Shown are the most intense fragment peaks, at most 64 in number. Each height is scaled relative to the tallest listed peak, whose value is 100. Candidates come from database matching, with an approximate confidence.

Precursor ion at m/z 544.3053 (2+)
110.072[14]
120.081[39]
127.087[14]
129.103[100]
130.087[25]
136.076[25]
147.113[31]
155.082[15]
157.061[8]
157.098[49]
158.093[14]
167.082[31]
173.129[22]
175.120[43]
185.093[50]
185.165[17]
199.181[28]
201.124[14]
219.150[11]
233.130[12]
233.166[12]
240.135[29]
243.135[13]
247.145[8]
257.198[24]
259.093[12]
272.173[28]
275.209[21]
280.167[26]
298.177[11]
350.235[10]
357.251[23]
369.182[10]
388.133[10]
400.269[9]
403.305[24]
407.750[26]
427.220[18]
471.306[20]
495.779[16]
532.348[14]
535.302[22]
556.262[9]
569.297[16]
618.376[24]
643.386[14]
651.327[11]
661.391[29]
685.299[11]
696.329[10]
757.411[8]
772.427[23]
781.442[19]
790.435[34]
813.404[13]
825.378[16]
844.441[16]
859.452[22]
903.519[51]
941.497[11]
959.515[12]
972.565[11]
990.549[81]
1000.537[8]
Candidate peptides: {"PSLEEEKKK": "99%"}
PTMs: none
Formula: C47H82N12O17
Protein: Ribosomal protein eS27-like (RPS27L, Q71UM5)
Species: Homo sapiens
Stretches of unproven order: none
Annotated peaks: 129.103 is y1-18, 990.549 is y8, 903.519 is y7, 185.093 is b2, 157.098 is a2, 790.435 is y6, 147.113 is y1, 167.082 is b2-18, 661.391 is y5, 280.167 is b3-18, 130.087 is y1-17, 403.305 is y3, 257.198 is y2-18, 772.427 is y6-18, 535.302 is precursor-18^2+, 173.129 is SL-28 internal, 275.209 is y2, 427.220 is b4, 495.779 is y8^2+, 532.348 is y4, 201.124 is SL internal, 643.386 is y5-18, 813.404 is b7, 243.135 is LE internal, 259.093 is EE internal, 298.177 is b3, 941.497 is b8, 556.262 is b5

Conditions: This one is from Homo sapiens. Which fragmentation method? HCD.